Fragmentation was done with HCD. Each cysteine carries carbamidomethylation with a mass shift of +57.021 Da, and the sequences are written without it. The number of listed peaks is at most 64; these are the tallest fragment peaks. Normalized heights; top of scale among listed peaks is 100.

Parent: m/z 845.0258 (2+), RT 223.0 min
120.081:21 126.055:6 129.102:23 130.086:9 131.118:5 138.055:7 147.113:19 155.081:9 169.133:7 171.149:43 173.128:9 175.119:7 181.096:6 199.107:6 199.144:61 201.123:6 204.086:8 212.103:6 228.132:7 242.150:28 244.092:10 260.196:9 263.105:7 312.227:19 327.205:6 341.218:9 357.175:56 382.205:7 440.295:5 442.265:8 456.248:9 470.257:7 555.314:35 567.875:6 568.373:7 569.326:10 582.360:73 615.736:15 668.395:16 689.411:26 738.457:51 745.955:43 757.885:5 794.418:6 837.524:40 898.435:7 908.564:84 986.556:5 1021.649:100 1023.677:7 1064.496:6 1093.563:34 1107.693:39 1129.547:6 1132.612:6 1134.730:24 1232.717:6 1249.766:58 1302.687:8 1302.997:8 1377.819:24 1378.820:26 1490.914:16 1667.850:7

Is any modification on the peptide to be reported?
No reportable modification.

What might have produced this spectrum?
VVLQDILAVRPPQIK (almost certain, 99%)

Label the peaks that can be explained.
y1-H2O (129.102), y1-NH3 (130.086), y1 (147.113), a2 (171.149), b2 (199.144), int(LQ) (242.150), int(QD) (244.092), y2 (260.196), b3 (312.227), int(VLQ) (341.218), int(LQD) (357.175), int(LAVR) (440.295), int(LQDI) (470.257), b5 (555.314), y10++ (567.875), y10++ M+1 (568.373), y5 (582.360), b6 (668.395), y12++ (689.411), y6 (738.457), y13++ (745.955), y7 (837.524), y8 (908.564), y9 (1021.649), b10 (1107.693), y10 (1134.730), y11-NH3 (1232.717), y11 (1249.766), y12 (1377.819), y12 M+1 (1378.820), y13 (1490.914)

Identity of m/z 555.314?
The ion at m/z 555.314 is b5, corresponding to the first 5 residues (VVLQD), charge 1+.

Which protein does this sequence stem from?
Chromatin assembly factor 1 subunit A (CHAF1A, Q13111), residues 240 to 254.